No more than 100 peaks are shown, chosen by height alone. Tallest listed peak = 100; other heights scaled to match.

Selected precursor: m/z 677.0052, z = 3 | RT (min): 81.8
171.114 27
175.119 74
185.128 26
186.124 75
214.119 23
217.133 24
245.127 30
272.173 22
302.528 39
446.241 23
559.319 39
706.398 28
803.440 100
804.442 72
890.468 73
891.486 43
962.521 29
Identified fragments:
175.119 → y1
559.319 → y5
803.440 → y7
890.468 → y8
185.128 → b2
171.114 → internal VA
186.124 → internal NV-CO
214.119 → internal NV
217.133 → internal PF-CO
245.127 → internal PF
804.442 → y7 isotope
Peptide candidates:
- LANEYTYNVASPFLAAER: fairly high, 90%
Modifications: none
Elemental formula: C92H137N23O29
Error: -0.7 ppm
Matched intensity: 75%
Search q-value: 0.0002

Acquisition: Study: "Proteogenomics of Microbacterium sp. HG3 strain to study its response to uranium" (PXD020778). Material from Microbacterium sp. was analysed. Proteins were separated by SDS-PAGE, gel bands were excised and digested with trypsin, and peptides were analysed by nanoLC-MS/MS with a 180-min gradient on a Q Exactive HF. Sample conditions: strain: HG3. The digestion used trypsin. MS used: Q Exactive HF.